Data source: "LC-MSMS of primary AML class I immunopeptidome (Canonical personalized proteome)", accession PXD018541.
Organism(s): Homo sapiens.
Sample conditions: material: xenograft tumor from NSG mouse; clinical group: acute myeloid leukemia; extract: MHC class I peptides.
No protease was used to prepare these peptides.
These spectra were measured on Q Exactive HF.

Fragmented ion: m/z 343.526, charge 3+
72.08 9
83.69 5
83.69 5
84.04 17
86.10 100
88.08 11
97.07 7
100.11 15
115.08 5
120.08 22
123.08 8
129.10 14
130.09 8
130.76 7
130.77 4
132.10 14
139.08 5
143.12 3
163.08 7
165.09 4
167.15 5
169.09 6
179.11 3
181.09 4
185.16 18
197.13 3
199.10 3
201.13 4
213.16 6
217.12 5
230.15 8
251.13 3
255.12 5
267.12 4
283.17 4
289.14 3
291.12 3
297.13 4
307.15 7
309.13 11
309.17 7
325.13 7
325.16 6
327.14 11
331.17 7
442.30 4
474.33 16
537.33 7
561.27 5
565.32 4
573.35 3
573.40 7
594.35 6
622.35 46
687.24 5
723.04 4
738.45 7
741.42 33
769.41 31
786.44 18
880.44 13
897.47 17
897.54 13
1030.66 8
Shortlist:
#1 GRITHGFQL (confidence 0.90)
Monoisotopic mass: 1027.5563 Da; Intensity explained: 47%; Protein match: CCR4-NOT transcription complex subunit 6-like (CNOT6L, Q96LI5); Organism: Homo sapiens
Labelled peaks:
  132.10 y1+
  565.32 b5+
  283.17 b5++
  622.35 b6+
  769.41 b7+
  897.47 b8+
  880.44 b8-NH3+
  537.33 a5+
  594.35 a6+
  741.42 a7+
  84.04 imm. Q-NH3
  86.10 imm. L/I
  120.08 imm. F